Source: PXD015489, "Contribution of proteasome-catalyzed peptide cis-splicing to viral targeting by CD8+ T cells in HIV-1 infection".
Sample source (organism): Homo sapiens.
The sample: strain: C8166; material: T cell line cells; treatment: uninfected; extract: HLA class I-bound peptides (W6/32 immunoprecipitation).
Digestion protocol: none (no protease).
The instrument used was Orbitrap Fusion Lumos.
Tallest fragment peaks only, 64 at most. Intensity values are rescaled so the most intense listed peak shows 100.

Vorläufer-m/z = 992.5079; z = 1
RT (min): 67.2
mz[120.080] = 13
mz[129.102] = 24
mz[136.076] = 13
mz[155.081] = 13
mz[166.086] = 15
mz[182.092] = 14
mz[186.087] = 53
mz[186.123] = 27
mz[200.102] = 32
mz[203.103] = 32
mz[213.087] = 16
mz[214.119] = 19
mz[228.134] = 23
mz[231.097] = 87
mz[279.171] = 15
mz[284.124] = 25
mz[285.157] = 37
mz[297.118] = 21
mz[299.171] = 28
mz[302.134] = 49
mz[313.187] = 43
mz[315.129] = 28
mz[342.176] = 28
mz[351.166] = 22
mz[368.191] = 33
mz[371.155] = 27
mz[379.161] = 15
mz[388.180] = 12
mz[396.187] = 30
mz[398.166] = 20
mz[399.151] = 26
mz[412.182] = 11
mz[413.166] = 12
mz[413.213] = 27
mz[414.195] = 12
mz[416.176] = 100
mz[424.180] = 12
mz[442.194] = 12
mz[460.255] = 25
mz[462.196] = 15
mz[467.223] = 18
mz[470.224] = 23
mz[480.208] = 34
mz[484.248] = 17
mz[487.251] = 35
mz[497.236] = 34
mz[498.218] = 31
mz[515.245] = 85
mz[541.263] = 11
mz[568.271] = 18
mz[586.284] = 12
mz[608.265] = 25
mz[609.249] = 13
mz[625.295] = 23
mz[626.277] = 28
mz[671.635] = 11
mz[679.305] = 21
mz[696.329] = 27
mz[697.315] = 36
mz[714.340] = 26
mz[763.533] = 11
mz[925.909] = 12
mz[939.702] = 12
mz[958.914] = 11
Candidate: TEANVQALF
Est. probability: 0.99
Calculated mass: 991.4975 Da | Precursor error: +3.2 ppm | Order not shown by the fragments: T1-E2, Q6-A7
Interpreted peaks:
mz[120.080] = 13 <imm(F)>
mz[129.102] = 24 <?>
mz[136.076] = 13 <?>
mz[155.081] = 13 <?>
mz[166.086] = 15 <y1>
mz[182.092] = 14 <?>
mz[186.087] = 53 <?>
mz[186.123] = 27 <?>
mz[200.102] = 32 <?>
mz[203.103] = 32 <a2>
mz[213.087] = 16 <?>
mz[214.119] = 19 <?>
mz[228.134] = 23 <?>
mz[231.097] = 87 <b2>
mz[279.171] = 15 <y2>
mz[284.124] = 25 <?>
mz[285.157] = 37 <int(ANV)>
mz[297.118] = 21 <int(EAN-H2O)>
mz[299.171] = 28 <int(VQA)>
mz[302.134] = 49 <b3>
mz[313.187] = 43 <int(QAL)>
mz[315.129] = 28 <int(EAN)>
mz[342.176] = 28 <int(NVQ)>
mz[351.166] = 22 <?>
mz[368.191] = 33 <?>
mz[371.155] = 27 <?>
mz[379.161] = 15 <?>
mz[388.180] = 12 <a4>
mz[396.187] = 30 <?>
mz[398.166] = 20 <b4-H2O>
mz[399.151] = 26 <b4-NH3>
mz[412.182] = 11 <?>
mz[413.166] = 12 <?>
mz[413.213] = 27 <int(ANVQ)>
mz[414.195] = 12 <int(EANV)>
mz[416.176] = 100 <b4>
mz[424.180] = 12 <?>
mz[442.194] = 12 <?>
mz[460.255] = 25 <y4-H2O>
mz[462.196] = 15 <?>
mz[467.223] = 18 <?>
mz[470.224] = 23 <?>
mz[480.208] = 34 <?>
mz[484.248] = 17 <?>
mz[487.251] = 35 <a5>
mz[497.236] = 34 <b5-H2O>
mz[498.218] = 31 <b5-NH3>
mz[515.245] = 85 <b5>
mz[541.263] = 11 <?>
mz[568.271] = 18 <?>
mz[586.284] = 12 <?>
mz[608.265] = 25 <?>
mz[609.249] = 13 <?>
mz[625.295] = 23 <b6-H2O>
mz[626.277] = 28 <b6-NH3>
mz[671.635] = 11 <?>
mz[679.305] = 21 <?>
mz[696.329] = 27 <b7-H2O>
mz[697.315] = 36 <b7-NH3>
mz[714.340] = 26 <b7>
mz[763.533] = 11 <?>
mz[925.909] = 12 <?>
mz[939.702] = 12 <?>
mz[958.914] = 11 <?>